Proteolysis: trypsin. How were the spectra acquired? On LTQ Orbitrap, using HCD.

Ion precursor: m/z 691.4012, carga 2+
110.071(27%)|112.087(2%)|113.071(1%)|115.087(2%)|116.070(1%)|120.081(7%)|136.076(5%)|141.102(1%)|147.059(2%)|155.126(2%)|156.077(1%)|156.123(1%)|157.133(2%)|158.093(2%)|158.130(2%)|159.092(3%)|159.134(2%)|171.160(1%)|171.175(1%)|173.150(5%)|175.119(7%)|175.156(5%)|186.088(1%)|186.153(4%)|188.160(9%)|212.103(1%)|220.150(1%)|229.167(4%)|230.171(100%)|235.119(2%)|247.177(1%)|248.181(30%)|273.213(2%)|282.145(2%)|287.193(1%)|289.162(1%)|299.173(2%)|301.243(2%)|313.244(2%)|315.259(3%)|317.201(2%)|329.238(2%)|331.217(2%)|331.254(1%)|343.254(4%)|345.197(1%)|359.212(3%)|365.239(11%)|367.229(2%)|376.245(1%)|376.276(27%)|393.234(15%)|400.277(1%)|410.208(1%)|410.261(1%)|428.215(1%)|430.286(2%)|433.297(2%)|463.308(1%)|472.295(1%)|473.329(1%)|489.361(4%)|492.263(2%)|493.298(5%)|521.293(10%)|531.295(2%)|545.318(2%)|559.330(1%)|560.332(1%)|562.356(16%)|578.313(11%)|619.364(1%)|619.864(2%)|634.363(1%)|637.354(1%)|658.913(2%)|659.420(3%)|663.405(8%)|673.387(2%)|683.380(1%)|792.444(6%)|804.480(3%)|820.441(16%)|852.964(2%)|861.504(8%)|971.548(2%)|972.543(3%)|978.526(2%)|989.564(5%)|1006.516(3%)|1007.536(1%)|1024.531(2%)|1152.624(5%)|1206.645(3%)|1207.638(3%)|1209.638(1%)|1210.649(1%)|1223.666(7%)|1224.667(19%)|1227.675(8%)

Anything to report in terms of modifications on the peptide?
Yes, this peptide carries a TMT 6/10/11-plex tag on the N-terminus and a TMT 6/10/11-plex tag on K7.

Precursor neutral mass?
The m/z less the proton mass (1.00728), all multiplied by 2, is 1380.788 Da.

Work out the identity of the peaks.
376.276 (y1); 562.356 (y2); 804.480 (y4); 861.504 (y5); 989.564 (y6); 393.234 (b1); 521.293 (b2); 578.313 (b3); 820.441 (b5); 1006.516 (b6); 971.548 (y6-H2O); 972.543 (y6-NH3); 673.387 (b4-H2O); 365.239 (a1); 493.298 (a2); 792.444 (a5); 978.526 (a6); 299.173 (int. QGL); 428.215 (int. QGLE); 136.076 (imm(Y)); 159.092 (imm(W)); 230.171 (intact tag)

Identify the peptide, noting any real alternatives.
[TMT6plex]-YQGLEWK[TMT6plex] (prob. 98%)